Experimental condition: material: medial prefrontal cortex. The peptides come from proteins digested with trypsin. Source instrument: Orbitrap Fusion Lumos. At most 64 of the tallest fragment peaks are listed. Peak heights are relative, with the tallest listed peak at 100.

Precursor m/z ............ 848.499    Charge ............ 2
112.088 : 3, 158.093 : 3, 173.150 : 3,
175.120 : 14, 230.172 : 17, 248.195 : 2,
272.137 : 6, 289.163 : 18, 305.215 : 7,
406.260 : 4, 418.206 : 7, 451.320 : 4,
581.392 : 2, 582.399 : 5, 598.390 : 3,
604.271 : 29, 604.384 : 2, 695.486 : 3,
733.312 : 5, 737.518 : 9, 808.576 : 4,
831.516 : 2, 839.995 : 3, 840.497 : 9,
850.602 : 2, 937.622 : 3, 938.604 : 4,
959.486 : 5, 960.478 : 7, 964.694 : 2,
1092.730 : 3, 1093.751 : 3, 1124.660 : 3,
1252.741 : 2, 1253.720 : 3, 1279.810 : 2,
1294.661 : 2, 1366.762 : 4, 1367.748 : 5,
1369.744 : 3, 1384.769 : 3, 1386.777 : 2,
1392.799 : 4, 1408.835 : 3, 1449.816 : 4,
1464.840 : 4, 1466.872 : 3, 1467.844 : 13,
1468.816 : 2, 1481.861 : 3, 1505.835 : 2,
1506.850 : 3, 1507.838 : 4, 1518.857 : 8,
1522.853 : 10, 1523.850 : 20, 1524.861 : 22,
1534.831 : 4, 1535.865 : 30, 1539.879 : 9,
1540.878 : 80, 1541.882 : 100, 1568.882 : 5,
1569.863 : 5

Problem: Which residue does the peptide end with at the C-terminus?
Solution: It is arginine (R).

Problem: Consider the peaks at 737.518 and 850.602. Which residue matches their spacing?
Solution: The gap comes to 113.084. The residue that fits is leucine or isoleucine (L/I), residue mass 113.084.

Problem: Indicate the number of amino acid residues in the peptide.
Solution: Residues: 9.

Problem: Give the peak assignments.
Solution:
112.088 → R-17 immonium
158.093 → y1-17
175.120 → y1
272.137 → y2-17
289.163 → y2
305.215 → cleaved tag
418.206 → y3
604.271 → y5
733.312 → y6
737.518 → b1
839.995 → prec-17(2+)
850.602 → b2
959.486 → y8
1092.730 → b4

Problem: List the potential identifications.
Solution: [TMTpro]-K[TMTpro]LLEGEENR
Match probability: 0.99

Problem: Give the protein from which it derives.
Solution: Keratin, type II cytoskeletal 74 (Krt74, Q6IFZ9), residues 410 to 418; the same sequence is also encoded elsewhere (other genes: 2).

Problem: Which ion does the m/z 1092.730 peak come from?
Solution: The annotation at m/z 1092.730 is b4, which stands for the first 4 residues (KLLE), charge 1+.

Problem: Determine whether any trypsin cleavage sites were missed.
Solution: 1 (after K1).